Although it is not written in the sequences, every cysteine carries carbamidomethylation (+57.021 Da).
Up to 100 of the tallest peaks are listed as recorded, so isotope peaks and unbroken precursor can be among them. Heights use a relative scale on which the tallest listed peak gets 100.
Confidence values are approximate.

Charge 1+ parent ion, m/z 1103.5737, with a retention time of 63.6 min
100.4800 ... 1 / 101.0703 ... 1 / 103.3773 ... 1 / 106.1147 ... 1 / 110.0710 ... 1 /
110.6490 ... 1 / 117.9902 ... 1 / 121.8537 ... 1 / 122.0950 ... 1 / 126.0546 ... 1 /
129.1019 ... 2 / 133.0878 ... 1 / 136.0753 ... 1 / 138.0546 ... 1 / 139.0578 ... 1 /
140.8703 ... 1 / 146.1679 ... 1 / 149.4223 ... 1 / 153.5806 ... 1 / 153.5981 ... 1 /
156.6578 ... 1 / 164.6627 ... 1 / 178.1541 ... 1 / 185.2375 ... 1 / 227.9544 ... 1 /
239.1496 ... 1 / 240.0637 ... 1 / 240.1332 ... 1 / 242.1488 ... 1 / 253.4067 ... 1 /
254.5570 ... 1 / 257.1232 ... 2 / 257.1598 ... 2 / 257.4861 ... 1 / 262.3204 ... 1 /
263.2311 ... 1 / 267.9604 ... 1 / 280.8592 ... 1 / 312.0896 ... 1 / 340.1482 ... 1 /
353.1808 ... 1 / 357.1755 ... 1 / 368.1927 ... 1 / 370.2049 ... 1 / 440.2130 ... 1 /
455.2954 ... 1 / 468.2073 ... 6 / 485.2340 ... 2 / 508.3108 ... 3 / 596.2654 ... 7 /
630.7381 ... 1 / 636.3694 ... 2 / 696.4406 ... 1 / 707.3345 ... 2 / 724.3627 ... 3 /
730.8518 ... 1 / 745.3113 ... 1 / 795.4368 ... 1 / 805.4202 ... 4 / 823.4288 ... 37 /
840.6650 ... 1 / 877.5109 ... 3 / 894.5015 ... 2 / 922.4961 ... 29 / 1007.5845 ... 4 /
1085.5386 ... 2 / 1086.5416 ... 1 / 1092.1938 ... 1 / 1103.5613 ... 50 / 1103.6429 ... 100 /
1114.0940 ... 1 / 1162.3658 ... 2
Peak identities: y4 = 508.3108, y5 +Q = 636.3694, y7 +LQ = 877.5109, b3 +[-17.0265]-QDL = 340.1482, b4 +Q = 468.2073, b5 +Q = 596.2654, b6 +K = 724.3627, b7 +V = 823.4288, b8 +V = 922.4961, b6-NH3 = 707.3345, b7-H2O = 805.4202, a4 = 440.2130, a7 = 795.4368, a8 = 894.5015, int LQ = 242.1488, int QQ = 257.1232, int QK = 257.1598, int DLQ = 357.1755, int LQQ = 370.2049, int QKVV = 455.2954, int DLQQ = 485.2340, Imm-Q = 101.0703, Imm-Y = 136.0753
Peptide call: [-17.0265]-QDLQQKVVY
Confidence: 99%
Modifications: cyclisation to pyroglutamate on the N-terminus | Chemical formula: C50H78N12O16 | Calculated mass: 1102.5659 Da | Precursor error: +0.5 ppm | Cleavages seen: 7 of 8 | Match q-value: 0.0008 | From protein: Macrosialin (CD68, P34810) | Neutral mass: 1102.566 Da

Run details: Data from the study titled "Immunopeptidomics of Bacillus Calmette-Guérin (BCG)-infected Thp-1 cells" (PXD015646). Experimental condition: organism: Homo sapiens infected with Mycobacterium bovis BCG; strain: THP-1; material: macrophage-like cells (PMA-differentiated); treatment: infection with BCG-GFP; extract: HLA class I-bound peptides (W6/32 immunoprecipitation); fraction: pooled even HPLC fractions. Which protease was used? None; the peptides were measured undigested. Which instrument? Orbitrap Fusion Lumos.